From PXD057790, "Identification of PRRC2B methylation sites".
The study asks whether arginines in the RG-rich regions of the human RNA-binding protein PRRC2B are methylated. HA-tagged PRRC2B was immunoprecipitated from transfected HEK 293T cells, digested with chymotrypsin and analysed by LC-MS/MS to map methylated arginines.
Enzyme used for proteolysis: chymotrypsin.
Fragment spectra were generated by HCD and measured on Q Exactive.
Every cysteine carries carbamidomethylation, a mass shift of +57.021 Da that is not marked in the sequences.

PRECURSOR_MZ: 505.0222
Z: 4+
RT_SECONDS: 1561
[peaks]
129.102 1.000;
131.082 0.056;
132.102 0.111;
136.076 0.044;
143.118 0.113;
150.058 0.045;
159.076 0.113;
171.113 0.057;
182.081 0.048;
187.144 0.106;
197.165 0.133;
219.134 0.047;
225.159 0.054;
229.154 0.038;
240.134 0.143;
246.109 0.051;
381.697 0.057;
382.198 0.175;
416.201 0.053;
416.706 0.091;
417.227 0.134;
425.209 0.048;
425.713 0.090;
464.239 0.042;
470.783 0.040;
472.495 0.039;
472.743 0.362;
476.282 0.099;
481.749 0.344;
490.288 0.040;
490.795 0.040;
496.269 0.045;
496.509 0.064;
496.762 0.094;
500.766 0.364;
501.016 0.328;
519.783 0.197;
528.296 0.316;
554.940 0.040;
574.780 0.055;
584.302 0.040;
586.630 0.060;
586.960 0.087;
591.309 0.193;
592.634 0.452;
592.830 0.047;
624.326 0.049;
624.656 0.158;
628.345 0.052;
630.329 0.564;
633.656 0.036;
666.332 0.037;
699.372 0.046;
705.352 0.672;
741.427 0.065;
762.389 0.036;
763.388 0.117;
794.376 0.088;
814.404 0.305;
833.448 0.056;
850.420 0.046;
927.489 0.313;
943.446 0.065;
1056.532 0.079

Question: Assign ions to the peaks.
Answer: 132.102: y1; 219.134: y2; 476.282: y4; 591.309: y5; 705.352: y6; 833.448: y7; 417.227: y7(2+); 481.749: y8(2+); 574.780: y10(2+); 592.634: y16(3+); 630.329: y17(3+); 470.783: b9(2+); 528.296: b10(2+); 472.743: y8-18(2+); 225.159: b2-17; 519.783: b10-17(2+); 584.302: b11-17(2+); 762.389: b14-18(2+); 500.766: precursor-17(4+); 143.118: internal-LG-28; 171.113: internal-LG; 501.016: precursor-17(4+) iso1

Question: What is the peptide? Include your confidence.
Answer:
#1 KLGARITEADEKNDRTSL (99%)

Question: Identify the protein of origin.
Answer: Large ribosomal subunit protein mL46 (MRPL46, Q9H2W6), residues 132 to 149.